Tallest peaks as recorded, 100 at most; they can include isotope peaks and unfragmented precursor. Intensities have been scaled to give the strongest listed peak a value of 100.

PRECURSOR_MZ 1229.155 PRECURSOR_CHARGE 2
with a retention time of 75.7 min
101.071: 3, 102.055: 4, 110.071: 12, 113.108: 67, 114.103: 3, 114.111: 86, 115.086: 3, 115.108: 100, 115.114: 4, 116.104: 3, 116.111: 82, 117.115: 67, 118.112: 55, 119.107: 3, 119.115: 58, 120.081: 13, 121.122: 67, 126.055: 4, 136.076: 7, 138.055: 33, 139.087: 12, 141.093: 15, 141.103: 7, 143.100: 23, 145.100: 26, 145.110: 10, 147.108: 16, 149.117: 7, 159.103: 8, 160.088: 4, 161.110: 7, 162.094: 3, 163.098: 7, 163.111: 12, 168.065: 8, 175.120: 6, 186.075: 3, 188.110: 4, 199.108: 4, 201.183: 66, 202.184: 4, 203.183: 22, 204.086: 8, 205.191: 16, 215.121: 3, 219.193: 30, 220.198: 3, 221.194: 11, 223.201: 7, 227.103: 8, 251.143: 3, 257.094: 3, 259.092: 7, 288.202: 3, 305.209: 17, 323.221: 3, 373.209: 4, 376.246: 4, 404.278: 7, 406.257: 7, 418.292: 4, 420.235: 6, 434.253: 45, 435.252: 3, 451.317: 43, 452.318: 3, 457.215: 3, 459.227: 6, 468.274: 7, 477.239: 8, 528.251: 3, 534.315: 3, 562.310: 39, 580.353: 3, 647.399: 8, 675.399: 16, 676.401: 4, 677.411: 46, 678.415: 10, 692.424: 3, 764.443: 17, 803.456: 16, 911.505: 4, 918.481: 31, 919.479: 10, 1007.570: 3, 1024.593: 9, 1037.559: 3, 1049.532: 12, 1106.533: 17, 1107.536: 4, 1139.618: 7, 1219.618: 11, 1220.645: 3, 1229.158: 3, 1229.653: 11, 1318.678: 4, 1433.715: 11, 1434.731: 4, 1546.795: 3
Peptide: (itraq8)-EQLQDMGLVDLFSPEK(itraq8), probability 99%
Formula: C95[13C]14H177N25[15N]2O34S | Calculated mass: 2456.3082 Da | Intensity explained: 66% | Backbone bonds with an ion: 15 of 15 | Protein match: Antithrombin-III (SERPINC1, P01008) | Protein positions: 365-380 | Organism: Homo sapiens | Observed mass: 2456.295 Da | Residues whose order the peaks leave open: none
Assignments: 451.317 y1 | 580.353 y2 | 677.411 y3 | 764.443 y4 | 911.505 y5 | 1024.593 y6 | 1139.618 y7 | 434.253 b1 | 562.310 b2 | 675.399 b3 | 803.456 b4 | 918.481 b5 | 1049.532 b6 | 1106.533 b7 | 1219.618 b8 | 1318.678 b9 | 1433.715 b10 | 1546.795 b11 | 1007.570 y6-NH3 | 406.257 a1 | 534.315 a2 | 647.399 a3 | 1220.645 parent-NH3(2+) | 1229.158 parent(2+) | 101.071 immonium Q | 102.055 immonium E | 305.209 intact tag | 113.108 tag reporter | 114.103 tag reporter | 114.111 tag reporter | 115.108 tag reporter | 115.114 tag reporter | 116.104 tag reporter | 116.111 tag reporter | 117.115 tag reporter | 118.112 tag reporter | 119.107 tag reporter | 119.115 tag reporter | 121.122 tag reporter | 435.252 b1 iso1 | 452.318 y1 iso1 | 676.401 b3 iso1 | 678.415 y3 iso1 | 919.479 b5 iso1 | 1107.536 b7 iso1 | 1434.731 b10 iso1

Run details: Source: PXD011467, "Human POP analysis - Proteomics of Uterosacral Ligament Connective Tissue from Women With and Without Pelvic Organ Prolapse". Derived from Homo sapiens. The sample: material: uterosacral ligament connective tissue. Digested with trypsin. Spectra were acquired on Q Exactive.